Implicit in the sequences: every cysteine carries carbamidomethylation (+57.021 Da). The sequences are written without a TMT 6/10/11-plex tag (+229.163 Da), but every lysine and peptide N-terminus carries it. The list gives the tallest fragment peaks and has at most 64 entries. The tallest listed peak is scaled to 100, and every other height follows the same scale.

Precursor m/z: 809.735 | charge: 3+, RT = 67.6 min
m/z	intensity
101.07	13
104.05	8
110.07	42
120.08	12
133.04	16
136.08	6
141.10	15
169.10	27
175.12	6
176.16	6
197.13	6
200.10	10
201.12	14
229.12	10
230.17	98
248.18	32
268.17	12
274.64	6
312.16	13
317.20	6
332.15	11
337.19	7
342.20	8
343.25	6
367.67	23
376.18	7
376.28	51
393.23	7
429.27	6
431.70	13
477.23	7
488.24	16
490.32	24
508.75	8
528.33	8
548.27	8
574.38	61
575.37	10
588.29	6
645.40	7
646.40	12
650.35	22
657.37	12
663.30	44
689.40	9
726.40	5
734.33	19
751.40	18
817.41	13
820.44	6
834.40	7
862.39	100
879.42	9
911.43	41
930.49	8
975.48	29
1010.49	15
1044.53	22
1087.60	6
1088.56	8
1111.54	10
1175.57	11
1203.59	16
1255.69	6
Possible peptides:
* SCADAQIIDLTVCTCNK | good
Share of listed intensity explained: 51% | Backbone bonds with an ion: 16 of 16 | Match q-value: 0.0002 | Protein match: Desmoglein-2 (LOC102081358, I3JTH4) | Protein's organism: Oreochromis niloticus | Neutral mass: 2426.183 Da | Order not shown by the fragments: none
Peak assignments: 101.07 -> imm. Q, 133.04 -> imm. C(cam), 230.17 -> intact tag, 317.20 -> b1, 342.20 -> int IID, 376.28 -> y1, 477.23 -> b2, 490.32 -> y2, 548.27 -> b3, 650.35 -> y3, 663.30 -> b4, 734.33 -> b5, 751.40 -> y4, 834.40 -> a6, 862.39 -> b6, 911.43 -> y5, 975.48 -> b7, 1010.49 -> y6, 1088.56 -> b8, 1111.54 -> y7, 1203.59 -> b9

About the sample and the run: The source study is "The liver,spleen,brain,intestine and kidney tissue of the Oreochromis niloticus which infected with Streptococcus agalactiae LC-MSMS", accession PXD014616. Origin (species): Oreochromis niloticus niloticus. Sample conditions: fraction: 10. Enzymatic digestion was performed using trypsin. Tandem mass spectra were obtained on Q Exactive by means of HCD fragmentation.